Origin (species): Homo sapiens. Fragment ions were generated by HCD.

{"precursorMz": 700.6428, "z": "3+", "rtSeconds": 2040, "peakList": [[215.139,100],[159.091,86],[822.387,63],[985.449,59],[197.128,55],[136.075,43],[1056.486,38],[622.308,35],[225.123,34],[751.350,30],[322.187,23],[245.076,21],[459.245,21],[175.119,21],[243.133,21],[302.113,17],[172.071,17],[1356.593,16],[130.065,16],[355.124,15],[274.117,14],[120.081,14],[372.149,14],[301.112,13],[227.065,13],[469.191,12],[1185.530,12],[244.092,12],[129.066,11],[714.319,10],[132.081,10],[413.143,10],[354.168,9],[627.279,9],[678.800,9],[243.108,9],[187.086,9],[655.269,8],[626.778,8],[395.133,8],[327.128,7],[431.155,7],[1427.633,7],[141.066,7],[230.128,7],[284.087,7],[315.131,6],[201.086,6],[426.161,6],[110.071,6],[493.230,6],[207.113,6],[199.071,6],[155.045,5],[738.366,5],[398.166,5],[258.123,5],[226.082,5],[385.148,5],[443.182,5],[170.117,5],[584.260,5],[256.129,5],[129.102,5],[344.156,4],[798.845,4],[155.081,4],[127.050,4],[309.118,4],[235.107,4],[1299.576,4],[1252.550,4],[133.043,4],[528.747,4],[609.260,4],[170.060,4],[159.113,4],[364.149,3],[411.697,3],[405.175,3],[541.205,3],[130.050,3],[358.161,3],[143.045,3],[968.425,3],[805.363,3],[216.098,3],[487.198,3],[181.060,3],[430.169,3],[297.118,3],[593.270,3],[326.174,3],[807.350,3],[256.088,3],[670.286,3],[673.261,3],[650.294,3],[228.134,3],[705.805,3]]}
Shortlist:
1. ELEDWAGNEAYAEYHFR (0.99)
PTMs: none | Calculated monoisotopic mass: 2098.9021 Da | Matched intensity: 78% | Bonds covered: 14 of 16 | From protein: Fibrinogen alpha chain (FGA, P02671) | Residues: 727-743 | Measured neutral mass: 2098.907 Da | Order not shown by the fragments: E1-L2, E3-D4
Assigned peaks:
110.07	imm. H
120.08	imm. F
129.07	AG internal
136.08	imm. Y
159.09	imm. W
172.07	GN internal
175.12	y1
201.09	EA internal
207.11	AY-CO internal
215.14	a2
216.10	NE-CO internal
225.12	b2-H2O
226.08	NE-H2O internal
227.07	ED-H2O internal
230.13	y3 2+
235.11	AY internal
243.11	AGN internal
243.13	b2
244.09	NE internal
245.08	ED internal
258.12	WA internal
274.12	DW-CO internal
297.12	NEA-H2O internal
301.11	GNE internal
302.11	DW internal
315.13	NEA internal
322.19	y2
354.17	b3-H2O
358.16	LED internal
364.15	EAY internal
372.15	AGNE internal
411.70	y6 2+
413.14	EDW-H2O internal
430.17	EYH internal
431.16	EDW internal
459.25	y3
469.19	b4-H2O
487.20	b4
493.23	y7 2+
528.75	y8 2+
584.26	y9-H2O 2+
593.27	y9 2+
622.31	y4
650.29	y10 2+
655.27	b5-H2O
670.29	y11-NH3 2+
678.80	y11 2+
705.81	y12-NH3 2+
714.32	y12 2+
751.35	y5
798.85	y13-NH3 2+
805.36	y6-NH3
822.39	y6
968.43	y7-NH3
985.45	y7
1056.49	y8
1185.53	y9
1299.58	y10
1356.59	y11
1427.63	y12